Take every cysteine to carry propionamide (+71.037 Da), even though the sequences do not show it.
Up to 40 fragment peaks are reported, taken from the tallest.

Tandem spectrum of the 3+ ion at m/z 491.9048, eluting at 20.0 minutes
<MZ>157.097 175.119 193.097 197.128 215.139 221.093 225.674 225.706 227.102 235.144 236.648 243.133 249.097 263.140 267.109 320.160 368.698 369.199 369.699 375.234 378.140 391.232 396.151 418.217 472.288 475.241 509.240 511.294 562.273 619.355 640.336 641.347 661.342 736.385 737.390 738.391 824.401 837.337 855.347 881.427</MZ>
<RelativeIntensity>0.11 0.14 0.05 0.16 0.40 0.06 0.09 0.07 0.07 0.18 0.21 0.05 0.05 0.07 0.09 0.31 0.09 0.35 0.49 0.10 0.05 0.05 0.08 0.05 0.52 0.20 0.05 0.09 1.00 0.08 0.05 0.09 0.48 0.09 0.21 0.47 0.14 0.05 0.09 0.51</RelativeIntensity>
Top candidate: EHQ[+0.9840]ISSGDFPSLR 99%
Modified residues: deamidation on Q3
Formula: C63H96N18O23
Monoisotopic mass: 1472.6896 Da
Share of listed intensity explained: 20%
Cleavages seen: 7 of 12
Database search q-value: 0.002
Source protein: EH domain-containing protein 1 (Ehd1, Q9WVK4)
Residues: 345-357
Stretches of unproven order: E1-H2, S5-D8, S11-L12
Ion assignments:
| m/z | ion |
|---|---|
| 175.119 | y1 |
| 375.234 | y3 |
| 472.288 | y4 |
| 236.648 | y4++ |
| 619.355 | y5 |
| 267.109 | b2 |
| 396.151 | b3 |
| 509.240 | b4 |
| 855.347 | b8 |
| 249.097 | b2-H2O |
| 378.140 | b3-H2O |
| 837.337 | b8-H2O |

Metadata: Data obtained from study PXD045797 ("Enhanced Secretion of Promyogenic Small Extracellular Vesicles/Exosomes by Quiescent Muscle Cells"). The specimen is from Mus musculus. Recorded for this sample: strain: C2C12A2 myoblast subclone; material: small extracellular vesicles (exosomes) from culture supernatant; extract: ultracentrifugation exosome pellet, SDS-PAGE in-gel trypsin digest. The enzyme used for digestion was trypsin. Run on Orbitrap Exploris 240, fragmented with HCD.